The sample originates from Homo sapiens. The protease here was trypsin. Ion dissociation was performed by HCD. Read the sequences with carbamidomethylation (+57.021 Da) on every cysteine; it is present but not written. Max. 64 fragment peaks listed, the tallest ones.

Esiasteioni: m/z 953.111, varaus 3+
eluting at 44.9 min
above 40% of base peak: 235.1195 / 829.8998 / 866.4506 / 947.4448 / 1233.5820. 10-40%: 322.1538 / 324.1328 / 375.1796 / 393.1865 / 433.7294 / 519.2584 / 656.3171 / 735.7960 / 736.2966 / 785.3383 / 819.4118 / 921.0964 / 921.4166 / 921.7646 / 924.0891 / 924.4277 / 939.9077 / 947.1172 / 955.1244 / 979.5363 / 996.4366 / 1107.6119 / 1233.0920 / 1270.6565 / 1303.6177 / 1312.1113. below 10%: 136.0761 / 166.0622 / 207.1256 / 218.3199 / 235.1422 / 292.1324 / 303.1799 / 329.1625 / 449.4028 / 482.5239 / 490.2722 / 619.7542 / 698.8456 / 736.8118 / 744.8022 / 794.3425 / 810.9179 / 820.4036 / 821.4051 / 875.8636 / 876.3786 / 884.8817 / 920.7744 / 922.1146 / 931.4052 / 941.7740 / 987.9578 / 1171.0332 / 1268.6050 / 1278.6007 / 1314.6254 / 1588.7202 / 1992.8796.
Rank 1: PHSAPEYEDETMTVYQIPIHSEQR
Estimated probability: 0.90
Modifications: none | Chemical formula: C124H185N33O43S | Monoisotopic mass: 2856.3025 Da | Cleavages seen: 11 of 23 | Protein: Zinc phosphodiesterase ELAC protein 2 (ELAC2, Q9BQ52) | Protein positions: 167-190 | Organism: Homo sapiens
Ions assigned: 866.4506 -> y7; 947.4448 -> p-NH3 3+; 235.1195 -> b2; 947.1172 -> p-H2O 3+; 1312.1113 -> y22 2+; 1233.0920 -> y20 2+; 433.7294 -> y7 2+; 1270.6565 -> y10; 736.2966 -> b13-H2O 2+ 13C; 393.1865 -> b4; 939.9077 -> b16 2+; 735.7960 -> b13-H2O 2+; 996.4366 -> b17 2+; 1303.6177 -> y22-NH3 2+; 785.3383 -> b14-H2O 2+; 375.1796 -> b4-H2O; 656.3171 -> y5; 1107.6119 -> y9; 979.5363 -> y8; 519.2584 -> y4; 322.1538 -> b3; 303.1799 -> y2; 1268.6050 -> y21 2+; 490.2722 -> y8 2+; 744.8022 -> b13 2+; 794.3425 -> b14 2+; 931.4052 -> b16-NH3 2+; 875.8636 -> b15 2+; 292.1324 -> int YQ; 619.7542 -> b11-H2O 2+; 207.1256 -> a2; 136.0761 -> imm. Y